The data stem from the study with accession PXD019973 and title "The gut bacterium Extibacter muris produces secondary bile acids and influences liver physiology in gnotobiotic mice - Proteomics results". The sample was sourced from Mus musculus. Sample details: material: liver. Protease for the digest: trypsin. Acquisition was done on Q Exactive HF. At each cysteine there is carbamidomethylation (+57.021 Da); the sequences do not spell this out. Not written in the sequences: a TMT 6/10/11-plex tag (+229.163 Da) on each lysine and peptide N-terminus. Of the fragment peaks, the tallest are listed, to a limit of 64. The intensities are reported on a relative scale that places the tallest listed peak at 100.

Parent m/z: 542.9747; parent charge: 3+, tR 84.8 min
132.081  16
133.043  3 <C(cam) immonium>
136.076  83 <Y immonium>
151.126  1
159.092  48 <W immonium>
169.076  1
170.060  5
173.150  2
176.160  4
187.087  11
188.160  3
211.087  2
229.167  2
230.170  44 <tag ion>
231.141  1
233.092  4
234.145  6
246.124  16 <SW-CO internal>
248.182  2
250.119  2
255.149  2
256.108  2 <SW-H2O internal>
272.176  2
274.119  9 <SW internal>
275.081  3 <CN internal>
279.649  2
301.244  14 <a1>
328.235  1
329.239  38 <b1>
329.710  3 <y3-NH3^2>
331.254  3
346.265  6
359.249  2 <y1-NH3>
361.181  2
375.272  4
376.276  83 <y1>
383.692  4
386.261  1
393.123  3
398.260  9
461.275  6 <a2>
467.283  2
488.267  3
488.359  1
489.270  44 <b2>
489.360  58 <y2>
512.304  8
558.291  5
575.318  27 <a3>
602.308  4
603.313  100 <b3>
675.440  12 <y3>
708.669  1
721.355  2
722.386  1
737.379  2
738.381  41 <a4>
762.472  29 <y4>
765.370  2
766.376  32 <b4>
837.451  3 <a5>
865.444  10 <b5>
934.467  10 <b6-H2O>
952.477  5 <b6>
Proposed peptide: VCNYVSWIK [99%]
Monoisotopic mass: 1625.9005 Da | Mass error: +1.1 ppm | Intensity explained: 85% | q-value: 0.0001 | Protein: Serine protease 1 (PRSS1, P00760) | Taxon: Bos taurus | Neutral mass: 1625.902 Da